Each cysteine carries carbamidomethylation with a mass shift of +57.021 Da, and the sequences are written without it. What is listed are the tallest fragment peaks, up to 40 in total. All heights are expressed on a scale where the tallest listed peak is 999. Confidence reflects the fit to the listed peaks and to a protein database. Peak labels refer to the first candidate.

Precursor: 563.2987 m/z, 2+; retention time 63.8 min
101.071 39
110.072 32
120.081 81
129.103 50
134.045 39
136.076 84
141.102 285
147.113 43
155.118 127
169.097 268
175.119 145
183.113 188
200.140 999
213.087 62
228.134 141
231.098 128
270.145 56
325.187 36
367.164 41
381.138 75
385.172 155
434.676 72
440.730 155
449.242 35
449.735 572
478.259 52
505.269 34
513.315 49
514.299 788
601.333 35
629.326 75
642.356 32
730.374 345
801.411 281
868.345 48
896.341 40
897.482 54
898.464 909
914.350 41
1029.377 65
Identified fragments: [(175.119, "y1+ +R"), (514.299, "y4+ +PLQ(deam)"), (629.326, "y5+ +D"), (730.374, "y6+ +T"), (801.411, "y7+ +A"), (898.464, "y8+ +P"), (449.735, "y8++"), (228.134, "b2+ +NL"), (325.187, "b3+ +P"), (440.730, "y8-H2O++"), (200.140, "a2+"), (141.102, "internal-PA-CO"), (169.097, "internal-PA"), (213.087, "internal-DP"), (270.145, "internal-PAT"), (385.172, "internal-PATD")]
Best candidate: NLPATDPLQ(deam)R, very high, 99%
PTMs: deamidation on Q9; Chemical formula: C48H80N14O17; Monoisotopic mass: 1124.5826 Da; Bonds covered: 6 of 9; From protein: Extracellular matrix protein 1 (ECM1, Q16610); Location: 324-333; Organism: Homo sapiens; Residues the ladder does not order: N1-L2, P7-Q9

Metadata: Sample organism: Homo sapiens. Peptides were produced with trypsin as the protease. How were the ions fragmented? By HCD.